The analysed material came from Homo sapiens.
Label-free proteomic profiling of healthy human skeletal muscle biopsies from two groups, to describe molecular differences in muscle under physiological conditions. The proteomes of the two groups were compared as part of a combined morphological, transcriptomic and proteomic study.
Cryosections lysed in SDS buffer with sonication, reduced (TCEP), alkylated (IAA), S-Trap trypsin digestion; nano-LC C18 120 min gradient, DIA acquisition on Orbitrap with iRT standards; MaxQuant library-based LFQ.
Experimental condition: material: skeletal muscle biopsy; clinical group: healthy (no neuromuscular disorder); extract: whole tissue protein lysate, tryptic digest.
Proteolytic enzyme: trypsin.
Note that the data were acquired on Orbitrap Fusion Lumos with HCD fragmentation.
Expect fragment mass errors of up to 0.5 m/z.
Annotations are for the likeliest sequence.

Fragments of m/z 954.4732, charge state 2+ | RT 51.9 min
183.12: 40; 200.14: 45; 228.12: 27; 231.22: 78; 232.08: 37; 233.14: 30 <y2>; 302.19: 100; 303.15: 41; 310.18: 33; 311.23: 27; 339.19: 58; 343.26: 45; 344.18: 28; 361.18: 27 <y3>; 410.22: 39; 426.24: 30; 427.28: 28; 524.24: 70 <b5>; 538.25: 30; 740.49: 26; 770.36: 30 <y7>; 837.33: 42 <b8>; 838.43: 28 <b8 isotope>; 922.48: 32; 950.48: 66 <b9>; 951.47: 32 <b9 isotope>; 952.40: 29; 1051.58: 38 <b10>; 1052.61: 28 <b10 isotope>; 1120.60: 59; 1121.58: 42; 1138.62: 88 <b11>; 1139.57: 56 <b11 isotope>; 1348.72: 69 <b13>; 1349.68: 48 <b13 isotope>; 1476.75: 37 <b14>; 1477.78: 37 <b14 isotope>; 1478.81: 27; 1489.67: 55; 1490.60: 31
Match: HGLSEPSEITSPIQAQDV
Estimated confidence: 0.99
Other contenders: none
Modifications: none
Chemical formula: C81H130N22O31
Calculated monoisotopic mass: 1906.9272 Da
Precursor mass error: +2.4 ppm
Intensity explained: 42%
Backbone bonds with an ion: 9 of 17
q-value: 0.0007
Protein match: Myomesin-2 (MYOM2, P54296)
Organism: Homo sapiens
Peptide ends: one end was not made by the enzyme